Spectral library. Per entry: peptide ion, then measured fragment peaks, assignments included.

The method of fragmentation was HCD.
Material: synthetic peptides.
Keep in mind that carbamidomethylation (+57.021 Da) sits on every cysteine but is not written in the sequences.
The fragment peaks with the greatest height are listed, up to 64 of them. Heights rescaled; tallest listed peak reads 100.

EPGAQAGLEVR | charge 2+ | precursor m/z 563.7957
129.066 3 int(GA)
143.081 2
175.119 11 y1
181.097 2
189.087 6
199.108 2 a2
200.103 2 int(AQ)
209.092 9 b2-H2O
238.118 6
257.124 12 int(GAQ)
274.187 18 y2
286.104 3
292.128 2
301.187 17
304.113 2
309.155 29
328.160 3 int(GAQA)
337.150 35 b4-H2O
354.176 13 int(PGAQ)
355.169 2
372.224 9
373.138 2
377.714 5 y7-H2O²⁺
386.719 8 y7²⁺
391.143 3
403.230 25 y3
411.746 3
422.235 2 y8²⁺
437.215 3
442.236 8 y9-NH3²⁺
450.748 8 y9²⁺
465.209 57 b5-H2O
469.259 7
486.217 3
491.217 3
499.274 10 y10²⁺
504.223 2
509.283 8
516.315 9 y4
519.221 3
519.781 3
520.293 2
536.246 42 b6-H2O
545.786 12
554.295 15
554.792 42 parent-H2O²⁺
573.335 86 y5
576.243 2
593.267 13 b7-H2O
622.366 9
644.372 100 y6
706.352 7 b8-H2O
726.386 2
735.449 3
754.372 5
755.399 10 y7-NH3
772.431 35 y7
822.484 4
825.410 10 a9
835.392 4 b9-H2O
853.402 2 b9
900.490 9 y9
934.459 2 b10-H2O
937.509 8
Match probability: 99%